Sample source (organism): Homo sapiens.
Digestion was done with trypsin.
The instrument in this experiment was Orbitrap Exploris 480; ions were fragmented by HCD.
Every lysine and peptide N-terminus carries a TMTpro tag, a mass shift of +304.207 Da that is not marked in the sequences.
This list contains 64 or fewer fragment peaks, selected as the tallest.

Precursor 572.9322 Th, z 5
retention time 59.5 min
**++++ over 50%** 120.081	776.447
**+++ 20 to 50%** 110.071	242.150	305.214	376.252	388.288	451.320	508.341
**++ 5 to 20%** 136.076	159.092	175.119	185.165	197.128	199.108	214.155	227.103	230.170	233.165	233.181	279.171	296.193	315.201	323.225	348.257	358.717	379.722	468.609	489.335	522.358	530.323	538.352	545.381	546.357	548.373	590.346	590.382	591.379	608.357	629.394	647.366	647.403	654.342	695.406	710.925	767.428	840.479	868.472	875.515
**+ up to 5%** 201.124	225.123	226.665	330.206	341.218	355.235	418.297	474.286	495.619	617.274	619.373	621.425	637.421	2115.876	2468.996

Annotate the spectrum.
ion	m/z
immonium F	120.081
internal-PE-CO	199.108
internal-IQ-CO	214.155
internal-PE	227.103
internal-IQ	242.150
tag ion	305.214
internal-VIQ	341.218
a1	348.257
internal-IQL	355.235
b1	376.252
y1	451.320
b2	489.335
y8(3+)	495.619
y2	508.341
b3	546.357
y3-CH4SO	591.379
internal-EKG	619.373
b4-H2O	629.394
b4	647.403
b5	776.447
b6	875.515

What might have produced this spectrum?
ALGTEVIQLFPEKGNM[Oxidation]GK (confidence 99%)

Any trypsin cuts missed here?
1, located after K13.

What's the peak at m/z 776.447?
Identity of m/z 776.447: b5 - the first 5 residues (ALGTE), charge 1+.